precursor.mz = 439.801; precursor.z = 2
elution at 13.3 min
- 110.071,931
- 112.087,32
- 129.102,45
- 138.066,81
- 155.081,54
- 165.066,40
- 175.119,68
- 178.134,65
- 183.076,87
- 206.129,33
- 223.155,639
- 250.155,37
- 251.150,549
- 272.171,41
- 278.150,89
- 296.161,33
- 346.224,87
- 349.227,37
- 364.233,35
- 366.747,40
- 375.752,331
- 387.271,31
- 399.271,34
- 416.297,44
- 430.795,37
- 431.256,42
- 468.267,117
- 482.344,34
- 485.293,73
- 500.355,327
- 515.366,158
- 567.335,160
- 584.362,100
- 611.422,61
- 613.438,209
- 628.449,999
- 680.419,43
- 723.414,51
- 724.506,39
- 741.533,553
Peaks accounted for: 110.07 -> immonium H; 112.09 -> immonium R-NH3; 129.10 -> y1-H2O; 223.16 -> a2; 251.15 -> b2; 346.22 -> b3-H2O; 364.23 -> b3; 366.75 -> b6^2+; 399.27 -> y3-NH3; 416.30 -> y3; 430.80 -> precursor-H2O^2+; 482.34 -> int LVLR; 515.37 -> y4; 611.42 -> y5-NH3; 628.45 -> y5; 724.51 -> y6-NH3; 741.53 -> y6
Top hit: HLLVLRK (near certain, 99%)
Mods: none | Chemical formula: C41H75N13O8 | Calculated monoisotopic mass: 877.5862 Da | Bonds covered: 5 of 6 | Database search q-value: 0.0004 | Organism: Homo sapiens | Precursor neutral mass: 877.587 Da | Stretches of unproven order: L5-R6

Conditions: Source organism: Homo sapiens. Conditions of this sample: material: right atrium biopsy; clinical group: mitral valve regurgitation; fraction: 6. Digest: trypsin. These are HCD spectra acquired on Q Exactive.